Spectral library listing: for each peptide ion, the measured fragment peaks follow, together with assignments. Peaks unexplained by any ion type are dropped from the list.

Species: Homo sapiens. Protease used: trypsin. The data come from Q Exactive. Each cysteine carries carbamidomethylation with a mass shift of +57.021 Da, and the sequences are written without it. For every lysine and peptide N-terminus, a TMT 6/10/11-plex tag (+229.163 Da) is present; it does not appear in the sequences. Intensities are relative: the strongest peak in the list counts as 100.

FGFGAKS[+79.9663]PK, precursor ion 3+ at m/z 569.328
120.08(6) [immonium F]
230.17(100) [cleaved tag]
349.24(7) [a1]
376.28(20) [y1]
377.24(11) [b1]
434.26(4) [b2]
473.33(22) [y2]
533.83(5) [b6++]
536.67(12) [p-H3PO4+++]
542.35(4) [y3-H3PO4]
553.34(3) [a3]
581.33(4) [b3]
616.38(4) [y8-H3PO4++]
638.35(6) [b4]
709.38(4) [b5]
Conf.: 99%